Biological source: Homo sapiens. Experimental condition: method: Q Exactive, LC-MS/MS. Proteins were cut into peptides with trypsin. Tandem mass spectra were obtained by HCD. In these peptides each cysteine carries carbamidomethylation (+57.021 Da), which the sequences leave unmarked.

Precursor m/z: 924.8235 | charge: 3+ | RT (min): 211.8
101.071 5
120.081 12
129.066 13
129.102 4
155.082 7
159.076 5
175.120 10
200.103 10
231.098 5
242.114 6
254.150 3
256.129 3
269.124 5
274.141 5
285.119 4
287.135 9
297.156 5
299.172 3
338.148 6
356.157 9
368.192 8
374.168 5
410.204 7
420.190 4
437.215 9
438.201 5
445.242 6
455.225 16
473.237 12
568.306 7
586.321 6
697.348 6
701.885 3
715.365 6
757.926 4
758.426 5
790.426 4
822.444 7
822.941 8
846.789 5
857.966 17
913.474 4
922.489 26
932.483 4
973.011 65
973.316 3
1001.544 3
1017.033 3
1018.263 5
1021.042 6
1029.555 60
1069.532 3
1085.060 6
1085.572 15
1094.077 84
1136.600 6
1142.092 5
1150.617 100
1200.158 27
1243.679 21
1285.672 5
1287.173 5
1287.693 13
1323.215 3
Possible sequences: {"GAASSVLELTEAELVTAEAVRSVWQR": "99%"}
PTMs: none
Molecular formula: C120H198N34O41
Calculated monoisotopic mass: 2771.4454 Da
Error: +1.2 ppm
Explained intensity: 81%
Cleavages seen: 13 of 25
Order not shown by the fragments: G1-A2, L14-Q25
Peak assignments:
175.120: y1 +R
757.926: y13²⁺
822.444: y14²⁺ +E
857.966: y15²⁺ +A
922.489: y16²⁺ +E
973.011: y17²⁺ +T
1029.555: y18²⁺ +L
1094.077: y19²⁺ +E
1150.617: y20²⁺ +L
1200.158: y21²⁺ +V
1243.679: y22²⁺ +S
1287.173: y23²⁺ +S
129.066: b2 +GA
200.103: b3 +A
287.135: b4 +S
374.168: b5 +S
473.237: b6 +V
586.321: b7 +L
715.365: b8 +E
1285.672: y11-NH3
913.474: y16-H2O²⁺
1021.042: y18-NH3²⁺
1085.060: y19-H2O²⁺
1085.572: y19-NH3²⁺
269.124: b4-H2O
356.157: b5-H2O
455.225: b6-H2O
568.306: b7-H2O
697.348: b8-H2O
101.071: a2
445.242: a6
159.076: int(AS)
231.098: int(TE)
256.129: int(SSV-H2O)
274.141: int(SSV)
758.426: y13²⁺ M+1
822.941: y14²⁺ M+1